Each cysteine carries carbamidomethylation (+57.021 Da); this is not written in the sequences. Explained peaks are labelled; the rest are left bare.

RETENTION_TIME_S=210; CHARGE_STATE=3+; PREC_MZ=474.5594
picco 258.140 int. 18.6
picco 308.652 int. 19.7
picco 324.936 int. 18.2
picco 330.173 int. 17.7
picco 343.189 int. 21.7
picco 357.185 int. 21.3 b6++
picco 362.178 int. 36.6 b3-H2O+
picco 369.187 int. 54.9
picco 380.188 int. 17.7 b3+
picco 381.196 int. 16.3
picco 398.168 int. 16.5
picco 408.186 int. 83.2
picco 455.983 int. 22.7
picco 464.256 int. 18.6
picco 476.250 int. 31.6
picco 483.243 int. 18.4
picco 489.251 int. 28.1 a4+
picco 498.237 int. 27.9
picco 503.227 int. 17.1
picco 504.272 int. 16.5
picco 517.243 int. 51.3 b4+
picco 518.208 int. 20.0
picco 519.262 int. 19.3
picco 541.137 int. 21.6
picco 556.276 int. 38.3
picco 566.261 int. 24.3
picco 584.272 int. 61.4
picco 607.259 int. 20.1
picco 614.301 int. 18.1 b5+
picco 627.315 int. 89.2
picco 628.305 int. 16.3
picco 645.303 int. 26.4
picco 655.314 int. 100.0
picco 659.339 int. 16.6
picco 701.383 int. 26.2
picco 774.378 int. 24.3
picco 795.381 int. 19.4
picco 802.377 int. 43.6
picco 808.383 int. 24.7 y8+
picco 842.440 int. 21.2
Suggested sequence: HIEHPVM[+15.9949]SGAEAK (fairly high)
Elemental formula: C60H96N18O20S
Monoisotopic mass: 1420.6769 Da
Share of listed intensity explained: 16%
Backbone bonds with an ion: 4 of 12
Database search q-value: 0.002

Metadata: Sample conditions: organism: Macaca fascicularis; material: sperm. Protease: trypsin. The measurements were made on timsTOF Pro.